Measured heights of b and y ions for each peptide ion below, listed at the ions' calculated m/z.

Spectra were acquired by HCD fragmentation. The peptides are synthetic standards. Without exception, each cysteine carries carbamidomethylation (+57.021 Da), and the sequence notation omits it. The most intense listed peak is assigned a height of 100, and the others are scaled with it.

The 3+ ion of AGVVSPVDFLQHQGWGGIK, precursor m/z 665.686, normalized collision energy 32
| 129.066 | 4 | [b2]
| 147.113 | 11 | [y1]
| 159.113 | 4 | [y3++]
| 228.134 | 81 | [b3]
| 260.197 | 5 | [y2]
| 317.218 | 6 | [y3]
| 327.203 | 8 | [b4]
| 374.240 | 17 | [y4]
| 414.235 | 6 | [b5]
| 441.733 | 3 | [y8++]
| 505.762 | 2 | [y9++]
| 560.319 | 6 | [y5]
| 562.304 | 3 | [y10++]
| 617.341 | 23 | [y6]
| 635.838 | 15 | [y11++]
| 693.352 | 27 | [y12++]
| 742.886 | 13 | [y13++]
| 745.399 | 16 | [y7]
| 791.412 | 100 | [y14++]
| 834.928 | 88 | [y15++]
| 839.920 | 2 | [b16++]
| 882.458 | 34 | [y8]
| 884.462 | 30 | [y16++]
| 933.997 | 2 | [y17++]
| 962.507 | 2 | [y18++]
| 1010.517 | 20 | [y9]
| 1123.601 | 14 | [y10]
| 1270.669 | 10 | [y11]
| 1385.696 | 12 | [y12]
| 1435.733 | 1 | [b14]
| 1484.765 | 3 | [y13]
| 1581.817 | 1 | [y14]

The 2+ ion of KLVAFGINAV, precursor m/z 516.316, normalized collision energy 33
| 118.086 | 56 | [y1]
| 189.123 | 53 | [y2]
| 242.186 | 9 | [b2]
| 303.166 | 14 | [y3]
| 308.694 | 3 | [b6++]
| 341.255 | 36 | [b3]
| 365.237 | 2 | [b7++]
| 412.292 | 31 | [b4]
| 422.258 | 3 | [b8++]
| 457.777 | 11 | [b9++]
| 473.272 | 1 | [y5]
| 559.360 | 38 | [b5]
| 616.382 | 100 | [b6]
| 620.340 | 2 | [y6]
| 729.466 | 77 | [b7]
| 843.509 | 68 | [b8]
| 914.546 | 24 | [b9]

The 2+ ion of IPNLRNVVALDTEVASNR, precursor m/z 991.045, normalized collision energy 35
| 175.119 | 36 | [y1]
| 211.144 | 6 | [b2]
| 289.162 | 5 | [y2]
| 325.187 | 17 | [b3]
| 376.194 | 7 | [y3]
| 438.271 | 5 | [b4]
| 447.231 | 9 | [y4]
| 489.298 | 6 | [b9++]
| 546.299 | 30 | [y5]
| 594.372 | 17 | [b5]
| 603.354 | 10 | [b11++]
| 653.878 | 5 | [b12++]
| 675.342 | 4 | [y6]
| 708.415 | 8 | [b6]
| 718.399 | 8 | [b13++]
| 772.413 | 4 | [y14++]
| 776.390 | 100 | [y7]
| 807.484 | 7 | [b7]
| 828.955 | 8 | [y15++]
| 885.977 | 6 | [y16++]
| 891.417 | 14 | [y8]
| 906.552 | 12 | [b8]
| 934.503 | 14 | [y17++]
| 977.589 | 12 | [b9]
| 1004.501 | 17 | [y9]
| 1075.538 | 35 | [y10]
| 1090.673 | 10 | [b10]
| 1174.606 | 25 | [y11]
| 1205.700 | 74 | [b11]
| 1273.675 | 12 | [y12]
| 1387.718 | 24 | [y13]
| 1435.790 | 17 | [b13]
| 1534.859 | 5 | [b14]
| 1605.896 | 3 | [b15]
| 1806.971 | 5 | [b17]

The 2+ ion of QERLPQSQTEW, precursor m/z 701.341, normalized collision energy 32
| 205.097 | 86 | [y1]
| 258.108 | 6 | [b2]
| 312.677 | 9 | [b5++]
| 334.140 | 11 | [y2]
| 376.706 | 14 | [b6++]
| 414.210 | 57 | [b3]
| 420.222 | 15 | [b7++]
| 435.187 | 12 | [y3]
| 484.251 | 13 | [b8++]
| 527.294 | 66 | [b4]
| 534.775 | 18 | [b9++]
| 563.246 | 3 | [y4]
| 599.297 | 11 | [b10++]
| 624.346 | 15 | [b5]
| 752.405 | 100 | [b6]
| 839.437 | 52 | [b7]
| 875.389 | 13 | [y7]
| 967.496 | 77 | [b8]
| 988.473 | 3 | [y8]
| 1068.543 | 32 | [b9]
| 1144.575 | 9 | [y9]
| 1197.586 | 51 | [b10]
| 1273.617 | 3 | [y10]

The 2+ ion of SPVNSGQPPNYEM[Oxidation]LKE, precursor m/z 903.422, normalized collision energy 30
| 185.092 | 14 | [b2]
| 276.155 | 7 | [y2]
| 284.160 | 15 | [b3]
| 389.239 | 3 | [y3]
| 398.203 | 14 | [b4]
| 485.235 | 12 | [b5]
| 536.275 | 5 | [y4]
| 542.257 | 9 | [b6]
| 568.768 | 6 | [y9++]
| 665.317 | 7 | [y5]
| 670.315 | 34 | [b7]
| 828.381 | 4 | [y6]
| 1039.476 | 9 | [y8]
| 1136.529 | 100 | [y9]
| 1321.609 | 10 | [y11]
| 1408.641 | 9 | [y12]
| 1522.684 | 5 | [y13]

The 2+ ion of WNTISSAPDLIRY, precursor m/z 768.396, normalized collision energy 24
| 301.130 | 55 | [b2]
| 338.182 | 19 | [y2]
| 402.177 | 50 | [b3]
| 451.266 | 7 | [y3]
| 511.269 | 1 | [y9++]
| 515.261 | 11 | [b4]
| 564.350 | 8 | [y4]
| 602.293 | 5 | [b5]
| 618.335 | 4 | [y11++]
| 677.859 | 5 | [b12++]
| 679.377 | 2 | [y5]
| 689.325 | 2 | [b6]
| 776.430 | 83 | [y6]
| 847.467 | 24 | [y7]
| 934.499 | 33 | [y8]
| 1021.531 | 100 | [y9]
| 1134.615 | 25 | [y10]
| 1198.610 | 1 | [b11]
| 1235.663 | 33 | [y11]
| 1349.706 | 6 | [y12]

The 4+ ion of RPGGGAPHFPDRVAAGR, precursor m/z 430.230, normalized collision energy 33
| 175.119 | 10 | [y1]
| 232.140 | 2 | [y2]
| 248.635 | 5 | [b6++]
| 254.161 | 1 | [b2]
| 297.161 | 9 | [b7++]
| 303.178 | 5 | [y3]
| 315.196 | 32 | [y6++]
| 365.691 | 21 | [b8++]
| 372.709 | 3 | [y7++]
| 374.215 | 11 | [y4]
| 375.869 | 11 | [y10+++]
| 408.220 | 7 | [y11+++]
| 421.236 | 100 | [y8++]
| 425.226 | 24 | [b5]
| 439.225 | 4 | [b9++]
| 473.283 | 11 | [y5]
| 488.920 | 1 | [y15+++]
| 494.770 | 96 | [y9++]
| 496.263 | 95 | [b6]
| 521.271 | 2 | [y16+++]
| 545.265 | 2 | [b11++]
| 563.299 | 42 | [y10++]
| 593.315 | 17 | [b7]
| 611.826 | 14 | [y11++]
| 629.384 | 2 | [y6]
| 704.366 | 2 | [y14++]
| 730.374 | 8 | [b8]
| 732.876 | 9 | [y15++]
| 841.464 | 2 | [y8]
| 877.443 | 2 | [b9]